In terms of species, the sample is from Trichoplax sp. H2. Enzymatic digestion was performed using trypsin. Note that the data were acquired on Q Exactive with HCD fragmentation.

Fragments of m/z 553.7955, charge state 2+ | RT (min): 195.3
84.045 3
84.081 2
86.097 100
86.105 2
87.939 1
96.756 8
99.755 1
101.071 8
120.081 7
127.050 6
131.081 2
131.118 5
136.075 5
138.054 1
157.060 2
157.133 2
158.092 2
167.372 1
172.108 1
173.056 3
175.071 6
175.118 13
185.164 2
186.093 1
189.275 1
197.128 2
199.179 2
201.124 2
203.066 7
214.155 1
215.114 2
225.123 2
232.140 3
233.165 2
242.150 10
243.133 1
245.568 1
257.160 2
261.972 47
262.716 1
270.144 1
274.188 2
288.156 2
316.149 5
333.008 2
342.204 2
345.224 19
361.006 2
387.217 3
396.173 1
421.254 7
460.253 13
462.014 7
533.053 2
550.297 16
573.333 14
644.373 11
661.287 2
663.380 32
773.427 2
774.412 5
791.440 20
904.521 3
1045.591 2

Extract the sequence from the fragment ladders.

The neutral mass of the precursor (m/z 553.7955, 2+) is 1105.576 Da.

y series, reading in from the C-terminus, initial value water plus a proton (19.018):
y1 175.118: +156.100 = R
y2 274.188: +99.070 = V
y3 421.254: +147.066 = F
y4 550.297: +129.043 = E
y5 663.380: +113.083 = L/I
y6 791.440: +128.060 = Q
y7 904.521: +113.081 = L/I
Step from the last y ion to MH+: 202.06 = a gap consistent with A + M, or D + S

From a start of one proton (1.007), the b ions read from the N-terminal end:
b2 203.066: +202.059 = a gap consistent with A + M, or D + S
b3 316.149: +113.083 = L/I

So far the sequence reads (202.059 Da)LQLEFVR, with masses in place of the unread parts. L stands for leucine or isoleucine, which have the same mass.

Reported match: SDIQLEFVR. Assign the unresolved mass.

202.059 Da is SD, whose residues add up to 202.059.
The peptide's calculated mass is 1105.577 Da.

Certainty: 99%
Marked peaks:
| m/z | ion |
|---|---|
| 84.045 | imm E-H2O |
| 86.097 | imm L/I |
| 101.071 | imm Q |
| 120.081 | imm F |
| 158.092 | y1-NH3 |
| 175.071 | a2 |
| 175.118 | y1 |
| 203.066 | b2 |
| 214.155 | internal-IQ-CO |
| 225.123 | internal-LE-H2O |
| 242.150 | internal-IQ |
| 243.133 | internal-LE |
| 257.160 | y2-NH3 |
| 274.188 | y2 |
| 288.156 | a3 |
| 316.149 | b3 |
| 387.217 | y6-H2O++ |
| 421.254 | y3 |
| 550.297 | y4 |
| 663.380 | y5 |
| 773.427 | y6-H2O |
| 774.412 | y6-NH3 |
| 791.440 | y6 |
| 904.521 | y7 |